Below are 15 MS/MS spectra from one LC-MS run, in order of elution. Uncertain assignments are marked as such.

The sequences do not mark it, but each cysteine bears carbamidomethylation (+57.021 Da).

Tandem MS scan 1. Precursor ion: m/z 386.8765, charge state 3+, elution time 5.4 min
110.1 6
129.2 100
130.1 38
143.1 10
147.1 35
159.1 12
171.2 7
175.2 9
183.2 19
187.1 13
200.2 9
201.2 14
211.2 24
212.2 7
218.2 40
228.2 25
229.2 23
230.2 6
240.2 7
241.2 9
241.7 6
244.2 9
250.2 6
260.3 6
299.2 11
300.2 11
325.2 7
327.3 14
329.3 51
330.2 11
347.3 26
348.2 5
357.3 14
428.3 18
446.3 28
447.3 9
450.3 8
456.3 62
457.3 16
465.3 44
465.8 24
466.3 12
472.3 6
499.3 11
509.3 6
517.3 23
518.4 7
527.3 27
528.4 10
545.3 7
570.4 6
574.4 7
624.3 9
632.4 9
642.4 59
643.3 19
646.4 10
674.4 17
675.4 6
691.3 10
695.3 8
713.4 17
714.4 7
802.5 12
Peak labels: y1 147.1, y2 218.2, y3 347.3, y4 446.3, y5 517.3, y6 632.4, b2 228.2, b3 327.3, b4 456.3, b5 527.3, b6 642.4, b7 713.4, b7++ 357.3, y1-H2O 129.2, y2-NH3 201.2, y3-H2O 329.3, y5-H2O++ 250.2, b2-NH3 211.2, b5-H2O 509.3, a3 299.2, a2 or y2-H2O 200.2, y4-H2O or a4 428.3, y4 isotope 447.3, b4 isotope 457.3, y5 isotope 518.4, b5 isotope 528.4, b6 isotope 643.3, b7 isotope 714.4
Leading candidate: ARVEADAVEAK
Certainty: almost certain
Formula: C48H83N15O18

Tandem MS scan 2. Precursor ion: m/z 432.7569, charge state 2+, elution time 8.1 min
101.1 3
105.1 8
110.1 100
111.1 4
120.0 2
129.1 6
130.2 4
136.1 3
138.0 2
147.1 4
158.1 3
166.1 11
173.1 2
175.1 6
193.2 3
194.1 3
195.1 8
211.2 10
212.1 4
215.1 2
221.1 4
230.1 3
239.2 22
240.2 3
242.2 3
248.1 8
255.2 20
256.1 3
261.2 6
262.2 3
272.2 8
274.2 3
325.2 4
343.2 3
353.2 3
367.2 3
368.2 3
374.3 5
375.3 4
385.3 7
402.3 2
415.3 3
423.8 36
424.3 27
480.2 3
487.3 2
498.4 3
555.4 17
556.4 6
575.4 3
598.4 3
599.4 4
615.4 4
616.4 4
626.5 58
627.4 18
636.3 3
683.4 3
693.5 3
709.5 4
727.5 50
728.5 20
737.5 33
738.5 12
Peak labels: y1 175.1, y2 272.2, y3 385.3, y4 498.4, y5 555.4, y6 626.5, y7 727.5, b2 239.2, y1-NH3 158.1, y2-NH3 255.2, y3-NH3 368.2, y7-H2O 709.5, b2-H2O 221.1, b6-H2O 575.4, a2 211.2, parent-H2O++ 423.8, y5 isotope 556.4, y6 isotope 627.4, y7 isotope 728.5
Leading candidate: HTAGILPR
Certainty: almost certain
Formula: C38H65N13O10

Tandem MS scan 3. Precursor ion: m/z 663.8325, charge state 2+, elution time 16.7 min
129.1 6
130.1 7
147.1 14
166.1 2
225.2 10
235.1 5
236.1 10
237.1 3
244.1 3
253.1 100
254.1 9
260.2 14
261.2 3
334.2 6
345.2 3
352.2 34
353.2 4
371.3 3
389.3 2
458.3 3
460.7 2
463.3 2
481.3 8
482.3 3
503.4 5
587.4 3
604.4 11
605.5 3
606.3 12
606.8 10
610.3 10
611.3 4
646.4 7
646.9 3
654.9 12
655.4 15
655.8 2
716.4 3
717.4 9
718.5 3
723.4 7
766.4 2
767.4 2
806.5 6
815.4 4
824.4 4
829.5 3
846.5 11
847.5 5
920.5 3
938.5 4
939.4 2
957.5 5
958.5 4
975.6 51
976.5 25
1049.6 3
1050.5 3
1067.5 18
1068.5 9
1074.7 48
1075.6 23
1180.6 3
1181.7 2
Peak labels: y1 147.1, y2 260.2, y3 389.3, y4 503.4, y5 604.4, y6 717.4, y7 846.5, y8 975.6, y9 1074.7, y10++ 606.3, b2 253.1, b3 352.2, b4 481.3, b5 610.3, b6 723.4, b7 824.4, b8 938.5, b9 1067.5, b10 1180.6, y1-H2O 129.1, y1-NH3 130.1, y3-H2O 371.3, y5-NH3 587.4, y7-NH3 829.5, y8-H2O 957.5, b2-H2O 235.1, b2-NH3 236.1, b3-H2O 334.2, b4-H2O 463.3, b7-H2O 806.5, b8-H2O 920.5, b9-H2O 1049.6, a2 225.2, parent-H2O++ 654.9, b3 isotope 353.2, b4 isotope 482.3, y5 isotope 605.5, b5 isotope 611.3, y6 isotope 718.5, y7 isotope 847.5, b8 isotope 939.4, y8 isotope 976.5, b9 isotope 1068.5, y9 isotope 1075.6, b10 isotope 1181.7
Leading candidate: DHVEELTNEIK
Certainty: almost certain
Formula: C56H91N15O22

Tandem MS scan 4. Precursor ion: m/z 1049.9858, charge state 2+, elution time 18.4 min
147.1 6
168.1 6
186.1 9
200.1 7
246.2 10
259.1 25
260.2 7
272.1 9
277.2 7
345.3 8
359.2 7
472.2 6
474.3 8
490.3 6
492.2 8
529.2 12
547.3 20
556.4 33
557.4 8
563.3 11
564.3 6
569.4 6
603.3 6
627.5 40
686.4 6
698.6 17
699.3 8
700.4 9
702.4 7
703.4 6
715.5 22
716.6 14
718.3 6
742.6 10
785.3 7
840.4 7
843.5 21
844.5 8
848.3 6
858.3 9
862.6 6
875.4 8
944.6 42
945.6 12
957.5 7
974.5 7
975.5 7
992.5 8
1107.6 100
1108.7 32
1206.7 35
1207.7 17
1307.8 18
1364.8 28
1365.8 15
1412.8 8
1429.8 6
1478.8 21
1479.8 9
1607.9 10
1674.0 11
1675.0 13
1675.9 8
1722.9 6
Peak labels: y1 147.1, y2 246.2, y3 345.3, y5 556.4, y6 627.5, y7 742.6, y8 843.5, y9 944.6, y10 1107.6, y11 1206.7, y12 1307.8, y13 1364.8, y14 1478.8, y15 1607.9, y16 1722.9, b5 492.2, b10 992.5, b3-H2O 272.1, b4-H2O 359.2, b5-H2O 474.3, b6-H2O 603.3, b7-NH3 718.3, b9-H2O 875.4, b10-H2O 974.5, b10-NH3 975.5, y5 isotope 557.4, y8 isotope 844.5, y9 isotope 945.6, y10 isotope 1108.7, y11 isotope 1207.7, y13 isotope 1365.8, y14 isotope 1479.8
Leading candidate: MSASDENGTVYTTDAPNVVK
Certainty: almost certain
Formula: C87H139N23O35S

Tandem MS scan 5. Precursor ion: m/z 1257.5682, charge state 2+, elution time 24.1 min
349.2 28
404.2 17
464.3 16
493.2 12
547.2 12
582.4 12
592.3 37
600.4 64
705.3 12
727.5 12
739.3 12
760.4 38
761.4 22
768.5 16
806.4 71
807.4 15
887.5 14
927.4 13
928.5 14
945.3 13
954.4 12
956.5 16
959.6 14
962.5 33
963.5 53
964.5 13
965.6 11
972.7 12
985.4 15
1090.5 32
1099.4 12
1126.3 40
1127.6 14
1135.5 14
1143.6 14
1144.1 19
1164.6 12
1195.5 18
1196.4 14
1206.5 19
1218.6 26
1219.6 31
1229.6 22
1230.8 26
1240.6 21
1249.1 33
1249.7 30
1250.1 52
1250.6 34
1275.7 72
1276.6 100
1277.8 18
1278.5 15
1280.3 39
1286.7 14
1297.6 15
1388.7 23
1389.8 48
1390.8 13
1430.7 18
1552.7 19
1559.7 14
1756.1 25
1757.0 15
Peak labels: y3 349.2, y4 464.3, y5 592.3, y6 705.3, y7 806.4, y9 962.5, y10 1090.5, y12 1218.6, y13 1275.7, y14 1388.7, b6 547.2, b10 963.5, b11 1126.3, b16 1552.7, y8-H2O 887.5, y11-H2O 1143.6, b10-H2O 945.3, b13-H2O 1278.5, y7 isotope 807.4, b10 isotope 964.5
Leading candidate: LGSSDSGDDEYLGGAQGVTIQDSSR
Certainty: almost certain
Formula: C101H160N30O45

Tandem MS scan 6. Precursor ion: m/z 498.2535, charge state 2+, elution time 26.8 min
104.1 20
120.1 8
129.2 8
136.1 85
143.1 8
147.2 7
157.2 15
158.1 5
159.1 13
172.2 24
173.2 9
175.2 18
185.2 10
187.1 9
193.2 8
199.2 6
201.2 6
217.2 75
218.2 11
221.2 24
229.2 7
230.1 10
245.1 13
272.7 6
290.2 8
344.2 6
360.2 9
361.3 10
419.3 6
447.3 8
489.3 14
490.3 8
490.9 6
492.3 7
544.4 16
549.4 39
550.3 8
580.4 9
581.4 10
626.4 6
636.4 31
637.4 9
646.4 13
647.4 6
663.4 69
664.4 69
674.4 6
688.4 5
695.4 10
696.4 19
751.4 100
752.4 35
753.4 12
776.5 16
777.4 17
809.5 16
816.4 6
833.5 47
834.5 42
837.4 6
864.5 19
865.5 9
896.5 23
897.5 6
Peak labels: y1 175.2, y5 636.4, y6 751.4, y7 864.5, b2 245.1, b3 360.2, y1-H2O 157.2, a2 217.2, imm. F 120.1, y5 isotope 637.4, y6 isotope 752.4, y7 isotope 865.5
Leading candidate: MIDFNISR
Certainty: almost certain
Formula: C43H70N12O13S

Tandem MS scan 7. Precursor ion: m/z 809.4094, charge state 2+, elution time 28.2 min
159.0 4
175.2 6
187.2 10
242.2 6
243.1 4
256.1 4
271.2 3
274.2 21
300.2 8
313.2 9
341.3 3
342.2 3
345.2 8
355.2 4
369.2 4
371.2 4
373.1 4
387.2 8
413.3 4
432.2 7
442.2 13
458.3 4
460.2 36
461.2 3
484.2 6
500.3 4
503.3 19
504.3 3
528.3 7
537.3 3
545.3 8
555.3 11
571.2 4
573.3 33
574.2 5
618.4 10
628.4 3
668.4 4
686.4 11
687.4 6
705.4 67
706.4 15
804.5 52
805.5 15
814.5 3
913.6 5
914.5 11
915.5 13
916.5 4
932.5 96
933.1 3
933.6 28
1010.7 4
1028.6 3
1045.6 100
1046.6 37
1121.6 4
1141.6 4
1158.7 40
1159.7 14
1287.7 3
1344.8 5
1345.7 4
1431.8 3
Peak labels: y1 175.2, y3 345.2, y5 503.3, y6 618.4, y7 705.4, y8 804.5, y9 932.5, y10 1045.6, y11 1158.7, y12 1287.7, y13 1344.8, y14 1431.8, b2 187.2, b3 274.2, b5 460.2, b6 573.3, b7 686.4, b8 814.5, b9 913.6, y2-NH3 271.2, y9-H2O 914.5, y9-NH3 915.5, y10-NH3 1028.6, y11-NH3 1141.6, b3-H2O 256.1, b4-H2O 313.2, b5-H2O 442.2, b6-H2O 555.3, b7-H2O 668.4, a5 432.2, a6 545.3, b5 isotope 461.2, y5 isotope 504.3, b6 isotope 574.2, y7 isotope 706.4, y8 isotope 805.5, y9-NH3 isotope 916.5, y10 isotope 1046.6, y11 isotope 1159.7, y13 isotope 1345.7
Leading candidate: DASGEIIQVSDSAGIR
Certainty: almost certain
Formula: C66H112N20O27

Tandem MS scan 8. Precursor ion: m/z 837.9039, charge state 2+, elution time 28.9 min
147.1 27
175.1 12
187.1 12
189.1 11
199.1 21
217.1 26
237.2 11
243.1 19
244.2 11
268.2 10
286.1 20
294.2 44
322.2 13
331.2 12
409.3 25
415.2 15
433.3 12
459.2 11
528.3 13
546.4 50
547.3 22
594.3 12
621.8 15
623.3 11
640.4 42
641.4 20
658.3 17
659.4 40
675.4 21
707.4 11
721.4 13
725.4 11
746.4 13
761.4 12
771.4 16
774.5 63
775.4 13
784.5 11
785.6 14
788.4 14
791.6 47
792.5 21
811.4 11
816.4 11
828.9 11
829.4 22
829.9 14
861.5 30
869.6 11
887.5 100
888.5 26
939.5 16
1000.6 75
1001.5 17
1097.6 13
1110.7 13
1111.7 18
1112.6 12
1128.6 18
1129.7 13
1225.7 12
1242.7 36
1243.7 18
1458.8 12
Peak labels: y1 147.1, y2 294.2, y3 409.3, y4 546.4, y5 659.4, y6 774.5, y7 887.5, y8 1000.6, y9 1128.6, y10 1242.7, y10++ 621.8, y12 1458.8, b2 217.1, b4 433.3, b6 675.4, b7 788.4, y4-H2O 528.3, y9-H2O 1110.7, y10-NH3 1225.7, b2-H2O 199.1, b3-H2O 286.1, b4-H2O 415.2, b6-NH3 658.3, b7-NH3 771.4, a2 189.1, y9-NH3 or b10-H2O 1111.7, parent-H2O++ 828.9, y6 isotope 775.4, y7 isotope 888.5, y8 isotope 1001.5, y10 isotope 1243.7
Leading candidate: DTSENQILDIHDFK
Certainty: almost certain
Formula: C72H111N19O27

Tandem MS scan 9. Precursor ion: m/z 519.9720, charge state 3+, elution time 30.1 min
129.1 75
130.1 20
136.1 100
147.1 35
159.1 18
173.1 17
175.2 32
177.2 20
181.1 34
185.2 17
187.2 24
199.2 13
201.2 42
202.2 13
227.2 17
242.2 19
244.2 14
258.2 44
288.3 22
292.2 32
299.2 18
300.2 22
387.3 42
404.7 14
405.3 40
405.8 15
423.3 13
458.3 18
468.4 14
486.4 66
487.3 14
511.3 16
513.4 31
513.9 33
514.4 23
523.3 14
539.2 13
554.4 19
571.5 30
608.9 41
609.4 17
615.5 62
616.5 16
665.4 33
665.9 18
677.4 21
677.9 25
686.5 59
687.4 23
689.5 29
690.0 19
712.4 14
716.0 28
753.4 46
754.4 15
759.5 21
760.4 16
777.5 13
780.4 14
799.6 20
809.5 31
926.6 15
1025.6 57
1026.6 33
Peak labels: y1 175.2, y2 288.3, y3 387.3, y4 486.4, y5 615.5, y6 686.5, y7 799.6, y9 1025.6, y9++ 513.4, y11+++ 423.3, b2 292.2, b3 405.3, b6 759.5, y4-H2O 468.4, imm. Y 136.1, y4 isotope 487.3, y5 isotope 616.5, y6 isotope 687.4, y9 isotope 1026.6
Leading candidate: YQLKPEIAEVVIR
Certainty: almost certain
Formula: C72H120N18O20

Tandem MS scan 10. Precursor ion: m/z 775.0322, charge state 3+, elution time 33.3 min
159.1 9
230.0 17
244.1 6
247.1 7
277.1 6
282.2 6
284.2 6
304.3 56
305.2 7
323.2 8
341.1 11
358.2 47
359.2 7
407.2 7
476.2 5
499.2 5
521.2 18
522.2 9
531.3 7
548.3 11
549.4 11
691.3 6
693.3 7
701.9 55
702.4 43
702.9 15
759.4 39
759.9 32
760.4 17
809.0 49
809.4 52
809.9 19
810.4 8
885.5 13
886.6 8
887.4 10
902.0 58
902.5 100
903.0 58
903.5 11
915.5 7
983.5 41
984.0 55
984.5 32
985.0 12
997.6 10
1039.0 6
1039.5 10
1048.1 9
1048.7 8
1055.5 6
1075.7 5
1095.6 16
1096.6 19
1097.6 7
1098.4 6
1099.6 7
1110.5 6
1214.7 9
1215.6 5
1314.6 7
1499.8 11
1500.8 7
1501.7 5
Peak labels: y2 304.3, y8++ 531.3, y12++ 701.9, y13++ 759.4, y14++ 809.0, y15++ 902.0, y16++ 983.5, b2 230.0, b3 358.2, b4 521.2, y4-H2O 548.3, y7-NH3 915.5, y13-H2O 1499.8, b3-NH3 341.1, imm. W 159.1, b3 isotope 359.2, y13-H2O isotope 1500.8
Leading candidate: NDQYWVDGQGVEPIRFDER
Certainty: highly likely
Formula: C102H147N29O34

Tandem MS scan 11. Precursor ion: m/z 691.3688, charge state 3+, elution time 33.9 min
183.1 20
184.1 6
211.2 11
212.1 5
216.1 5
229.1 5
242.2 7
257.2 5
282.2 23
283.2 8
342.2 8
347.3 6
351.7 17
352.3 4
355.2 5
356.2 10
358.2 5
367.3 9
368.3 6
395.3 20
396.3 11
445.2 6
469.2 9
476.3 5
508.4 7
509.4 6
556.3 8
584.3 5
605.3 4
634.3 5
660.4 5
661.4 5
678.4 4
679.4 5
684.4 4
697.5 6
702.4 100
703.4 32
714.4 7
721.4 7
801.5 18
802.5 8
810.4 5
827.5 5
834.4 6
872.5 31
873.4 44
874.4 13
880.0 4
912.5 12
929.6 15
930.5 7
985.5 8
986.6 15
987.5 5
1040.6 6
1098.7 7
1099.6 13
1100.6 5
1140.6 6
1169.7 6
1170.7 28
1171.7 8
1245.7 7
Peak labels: y3 347.3, y4 476.3, y5 605.3, y6 702.4, y6++ 351.7, y7 801.5, y8 929.6, y11 1245.7, b7 714.4, b8 827.5, b10++ 508.4, y2-H2O 216.1, y6-H2O 684.4, y8-NH3 912.5, b3-H2O 242.2, b4-H2O 355.2, b5-H2O 469.2, b6-NH3 584.3, b7-NH3 697.5, y6 isotope 703.4, y7 isotope 802.5, y8 isotope 930.5
Leading candidate: ASTINNLLSTQQVPEELSK
Certainty: highly likely
Formula: C88H150N24O33

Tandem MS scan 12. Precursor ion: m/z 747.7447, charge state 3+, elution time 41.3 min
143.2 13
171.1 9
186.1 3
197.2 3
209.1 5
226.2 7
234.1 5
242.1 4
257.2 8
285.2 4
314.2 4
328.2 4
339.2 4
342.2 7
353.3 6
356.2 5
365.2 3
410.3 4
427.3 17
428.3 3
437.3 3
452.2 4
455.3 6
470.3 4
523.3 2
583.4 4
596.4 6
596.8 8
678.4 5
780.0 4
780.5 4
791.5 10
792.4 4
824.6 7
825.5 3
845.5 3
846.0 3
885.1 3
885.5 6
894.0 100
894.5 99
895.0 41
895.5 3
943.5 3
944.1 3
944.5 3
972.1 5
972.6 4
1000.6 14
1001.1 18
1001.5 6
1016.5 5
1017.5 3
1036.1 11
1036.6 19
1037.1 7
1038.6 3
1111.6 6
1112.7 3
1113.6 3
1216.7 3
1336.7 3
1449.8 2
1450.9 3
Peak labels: y2 234.1, y3 365.2, y4 452.2, y5 523.3, y11 1216.7, y15++ 780.0, y16++ 845.5, y17++ 894.0, y19++ 972.1, y20++ 1000.6, y21++ 1036.1, b2 171.1, b3 242.1, b5 356.2, b6 455.3, y9-NH3 944.5, b6-H2O 437.3, a2 143.2, a6 427.3
Leading candidate: GIAGGVPMGATLVRPDILASMSK
Certainty: almost certain
Formula: C97H169N27O29S2

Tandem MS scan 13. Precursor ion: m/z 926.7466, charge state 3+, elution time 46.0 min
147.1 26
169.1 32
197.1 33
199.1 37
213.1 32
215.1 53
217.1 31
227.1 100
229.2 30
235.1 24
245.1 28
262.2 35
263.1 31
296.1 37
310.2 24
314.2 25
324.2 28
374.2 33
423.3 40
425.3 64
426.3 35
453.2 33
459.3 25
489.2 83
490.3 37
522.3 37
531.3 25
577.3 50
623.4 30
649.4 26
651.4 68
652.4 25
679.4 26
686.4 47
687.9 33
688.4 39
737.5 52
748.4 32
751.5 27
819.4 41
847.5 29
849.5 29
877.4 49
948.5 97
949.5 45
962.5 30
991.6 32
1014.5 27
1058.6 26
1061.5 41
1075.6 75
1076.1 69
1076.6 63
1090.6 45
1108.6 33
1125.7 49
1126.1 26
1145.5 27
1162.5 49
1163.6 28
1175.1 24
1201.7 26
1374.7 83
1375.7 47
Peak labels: y1 147.1, y2 262.2, y4 490.3, y5 577.3, y7 819.4, y8 948.5, y9 1061.5, y9++ 531.3, y10 1162.5, y12 1374.7, y12++ 687.9, b13++ 751.5, y2-NH3 245.1, a2 215.1, a4 459.3, b20++ or y10-NH3 1145.5, y8 isotope 949.5, y10 isotope 1163.6, y12 isotope 1375.7
Leading candidate: ELPFEDPMDSENPDTIEELSDIDK
Certainty: highly likely
Formula: C118H180N26O49S

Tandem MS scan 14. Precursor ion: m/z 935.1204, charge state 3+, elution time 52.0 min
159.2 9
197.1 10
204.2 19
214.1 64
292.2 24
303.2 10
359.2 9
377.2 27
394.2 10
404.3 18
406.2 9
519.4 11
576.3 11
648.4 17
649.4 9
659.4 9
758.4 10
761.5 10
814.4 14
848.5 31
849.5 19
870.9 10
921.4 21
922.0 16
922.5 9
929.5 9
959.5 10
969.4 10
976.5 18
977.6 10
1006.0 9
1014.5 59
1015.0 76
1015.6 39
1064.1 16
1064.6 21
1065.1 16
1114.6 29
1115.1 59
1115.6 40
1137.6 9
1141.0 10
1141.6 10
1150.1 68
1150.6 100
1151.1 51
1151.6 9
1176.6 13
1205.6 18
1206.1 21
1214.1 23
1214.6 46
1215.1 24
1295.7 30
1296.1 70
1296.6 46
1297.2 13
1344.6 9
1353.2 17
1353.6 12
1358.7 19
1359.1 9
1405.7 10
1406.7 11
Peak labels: y9++ 519.4, y10 1150.6, y21++ 1114.6, b5 576.3, b23++ 1215.1, b15-H2O++ 761.5, b23-H2O++ 1206.1, a2 159.2, a10 1064.6, parent-H2O+++ 929.5
Leading candidate: VSFEIGMSQLGGYAVNLSSNDMQLSR
Certainty: about even

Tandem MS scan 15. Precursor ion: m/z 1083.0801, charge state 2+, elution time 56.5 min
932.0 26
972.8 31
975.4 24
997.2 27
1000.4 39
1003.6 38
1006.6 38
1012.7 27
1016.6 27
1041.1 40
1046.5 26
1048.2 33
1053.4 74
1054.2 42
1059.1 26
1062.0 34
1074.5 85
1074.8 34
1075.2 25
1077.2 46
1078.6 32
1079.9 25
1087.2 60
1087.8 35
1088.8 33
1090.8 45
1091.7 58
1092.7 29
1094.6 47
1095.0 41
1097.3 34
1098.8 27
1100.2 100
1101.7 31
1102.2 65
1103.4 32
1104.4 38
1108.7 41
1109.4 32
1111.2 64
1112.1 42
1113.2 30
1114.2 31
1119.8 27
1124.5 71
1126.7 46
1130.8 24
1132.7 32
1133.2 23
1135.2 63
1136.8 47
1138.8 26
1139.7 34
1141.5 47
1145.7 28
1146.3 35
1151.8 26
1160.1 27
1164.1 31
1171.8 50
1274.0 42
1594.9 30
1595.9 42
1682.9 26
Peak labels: y10 1109.4, y14 1594.9, parent-H2O++ 1074.5
Leading candidate: VSLAISPQIFSSDFLDNALK
Certainty: about even

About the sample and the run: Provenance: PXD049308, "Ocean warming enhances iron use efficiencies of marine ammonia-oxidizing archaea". The biological source of the sample is Nitrosopumilus maritimus SCM1. The sample: strain: SCM1; material: whole cells; medium: trace metal clean medium with 1 mM ammonia. Peptides were generated by digestion with trypsin. MS instrument: Orbitrap Fusion. Fragment masses are of low resolution, good to about 0.5 m/z.